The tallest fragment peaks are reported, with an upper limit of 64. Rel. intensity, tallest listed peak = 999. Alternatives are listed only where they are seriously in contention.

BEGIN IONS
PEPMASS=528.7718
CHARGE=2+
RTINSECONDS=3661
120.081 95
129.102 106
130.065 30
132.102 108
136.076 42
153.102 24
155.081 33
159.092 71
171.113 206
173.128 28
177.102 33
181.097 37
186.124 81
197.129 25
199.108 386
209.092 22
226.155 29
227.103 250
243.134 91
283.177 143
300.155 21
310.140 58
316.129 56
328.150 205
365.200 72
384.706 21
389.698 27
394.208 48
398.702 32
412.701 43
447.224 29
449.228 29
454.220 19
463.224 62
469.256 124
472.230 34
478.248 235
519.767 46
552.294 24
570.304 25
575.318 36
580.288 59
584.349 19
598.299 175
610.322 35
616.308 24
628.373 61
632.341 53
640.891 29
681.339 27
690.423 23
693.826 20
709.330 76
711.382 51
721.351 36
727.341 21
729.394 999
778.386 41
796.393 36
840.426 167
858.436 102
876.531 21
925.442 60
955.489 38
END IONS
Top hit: TPEPGKWEL
Confidence: 99%
Formula: C49H73N11O15
Calculated monoisotopic mass: 1055.5288 Da
Error: +0.3 ppm
Explained intensity: 80%
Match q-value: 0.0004
From protein: Glucokinase regulatory protein (GCKR, Q14397)
Position in protein: 13-21
Protein's organism: Homo sapiens
Order not fixed by the main ion series: none
Ions assigned: 132.102 y1 | 155.081 int. PG | 159.092 imm W | 171.113 a2 | 181.097 b2-H2O | 186.124 int. GK | 199.108 b2 | 209.092 int. PE-H2O | 227.103 int. PE | 243.134 y2-H2O | 283.177 int. PGK | 300.155 a3 | 310.140 b3-H2O | 316.129 int. WE | 328.150 b3 | 365.200 y6^2+ | 389.698 b7-H2O^2+ | 398.702 b7^2+ | 447.224 y3 | 454.220 b8-H2O^2+ | 463.224 b8^2+ | 469.256 int. PGKW | 478.248 y8^2+ | 519.767 parent-H2O^2+ | 575.318 y4 | 598.299 int. PGKWE | 610.322 b6 | 632.341 y5 | 711.382 y6-H2O | 729.394 y6 | 778.386 b7-H2O | 796.393 b7 | 840.426 y7-H2O | 858.436 y7 | 925.442 b8 | 955.489 y8

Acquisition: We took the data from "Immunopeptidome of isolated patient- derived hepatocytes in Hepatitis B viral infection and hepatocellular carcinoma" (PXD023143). The sample comes from Homo sapiens. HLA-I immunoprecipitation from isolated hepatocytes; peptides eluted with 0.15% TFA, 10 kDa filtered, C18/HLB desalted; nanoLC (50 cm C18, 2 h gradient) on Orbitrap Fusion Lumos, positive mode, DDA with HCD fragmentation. Experimental condition: extract: HLA-I bound peptides (immunoprecipitation). Note that the peptides were measured with no protease digestion. Instrument: Orbitrap Fusion Lumos, HCD.